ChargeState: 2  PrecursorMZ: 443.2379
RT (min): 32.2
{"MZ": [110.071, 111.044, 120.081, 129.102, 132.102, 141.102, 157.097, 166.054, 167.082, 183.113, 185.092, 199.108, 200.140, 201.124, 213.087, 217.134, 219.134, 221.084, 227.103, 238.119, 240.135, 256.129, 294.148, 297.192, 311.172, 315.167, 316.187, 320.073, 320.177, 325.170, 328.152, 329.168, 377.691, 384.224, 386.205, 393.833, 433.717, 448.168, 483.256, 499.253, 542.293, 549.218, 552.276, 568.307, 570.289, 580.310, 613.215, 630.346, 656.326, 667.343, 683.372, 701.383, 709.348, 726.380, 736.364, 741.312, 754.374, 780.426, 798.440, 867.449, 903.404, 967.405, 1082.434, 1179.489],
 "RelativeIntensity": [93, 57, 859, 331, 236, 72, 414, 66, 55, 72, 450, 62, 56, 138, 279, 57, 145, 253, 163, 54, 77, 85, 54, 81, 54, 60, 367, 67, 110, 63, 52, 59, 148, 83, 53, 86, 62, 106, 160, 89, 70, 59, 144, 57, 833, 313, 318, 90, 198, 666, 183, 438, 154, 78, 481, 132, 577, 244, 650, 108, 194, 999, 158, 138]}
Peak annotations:
m/z 132.102: y1
m/z 219.134: y2
m/z 316.187: y3
m/z 630.346: y6
m/z 701.383: y7
m/z 798.440: y8
m/z 185.092: b2
m/z 256.129: b3
m/z 384.224: b4
m/z 570.289: b6
m/z 667.343: b7
m/z 754.374: b8
m/z 377.691: b8^2+
m/z 201.124: y2-H2O
m/z 683.372: y7-H2O
m/z 780.426: y8-H2O
m/z 167.082: b2-H2O
m/z 238.119: b3-H2O
m/z 552.276: b6-H2O
m/z 325.170: b7-H2O^2+
m/z 736.364: b8-H2O
m/z 157.097: a2
m/z 542.293: a6
m/z 726.380: a8
m/z 199.108: internal EP-CO
m/z 200.140: internal AK
m/z 227.103: internal EP
m/z 297.192: internal PAK
m/z 315.167: internal KGE
m/z 386.205: internal AKGE
m/z 483.256: internal PAKGE
m/z 580.310: internal PAKGEP
Peptide call: SPAKGEPSL, secure, 99%
Modified residues: none
Molecular formula: C38H64N10O14
Theoretical neutral mass: 884.4603 Da
Organism: Homo sapiens
Precursor neutral mass: 884.461 Da
Order not fixed by the main ion series: G5-E6

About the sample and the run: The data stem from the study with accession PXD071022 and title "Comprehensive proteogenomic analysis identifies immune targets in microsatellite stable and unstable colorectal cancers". Species sampled: Homo sapiens. Sample details: material: primary tumor tissue (rectum); clinical group: rectum adenocarcinoma; extract: HLA class I peptides (W6/32 immunoprecipitation). The samples were not digested with a protease. Spectra were acquired on Orbitrap Ascend.